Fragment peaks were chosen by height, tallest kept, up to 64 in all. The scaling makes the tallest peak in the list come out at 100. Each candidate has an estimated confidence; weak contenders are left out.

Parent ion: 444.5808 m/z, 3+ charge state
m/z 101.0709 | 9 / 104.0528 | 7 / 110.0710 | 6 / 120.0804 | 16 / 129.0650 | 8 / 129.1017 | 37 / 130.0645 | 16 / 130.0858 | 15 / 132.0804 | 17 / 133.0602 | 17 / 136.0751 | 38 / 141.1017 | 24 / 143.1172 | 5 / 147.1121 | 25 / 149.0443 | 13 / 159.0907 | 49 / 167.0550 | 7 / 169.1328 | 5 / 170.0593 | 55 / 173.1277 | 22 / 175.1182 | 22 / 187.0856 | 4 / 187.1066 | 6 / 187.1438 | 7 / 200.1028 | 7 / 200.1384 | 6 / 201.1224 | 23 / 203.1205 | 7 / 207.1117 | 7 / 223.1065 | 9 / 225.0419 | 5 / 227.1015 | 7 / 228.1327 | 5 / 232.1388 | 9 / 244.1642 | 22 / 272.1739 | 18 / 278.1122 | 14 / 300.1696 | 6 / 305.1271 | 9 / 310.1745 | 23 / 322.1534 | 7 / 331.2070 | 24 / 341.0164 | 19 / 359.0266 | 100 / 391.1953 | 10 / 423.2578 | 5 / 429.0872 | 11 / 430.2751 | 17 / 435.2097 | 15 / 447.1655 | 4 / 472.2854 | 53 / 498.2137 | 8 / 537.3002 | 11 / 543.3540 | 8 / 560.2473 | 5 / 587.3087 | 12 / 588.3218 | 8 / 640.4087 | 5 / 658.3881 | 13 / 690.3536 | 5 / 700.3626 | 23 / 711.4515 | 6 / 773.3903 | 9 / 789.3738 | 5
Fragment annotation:
y1	175.1182
y2	232.1388
y3	331.2070
y4	430.2751
y5	543.3540
y6	658.3881
b7	789.3738
immonium Y	136.0751
ID: YKPEVGDIVVGR (probable)
PTMs: none | Calculated monoisotopic mass: 1330.7245 Da | Precursor mass error: -2.9 ppm | Explained intensity: 14% | Measured neutral mass: 1330.721 Da

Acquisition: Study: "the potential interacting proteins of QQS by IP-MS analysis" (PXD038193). Taxonomy: Arabidopsis thaliana. Sample details: material: anthers; time: flower stage 12-15; genotype: wild type; extract: anti-FLAG immunoprecipitation. The digestion used trypsin. Setup: LTQ, HCD.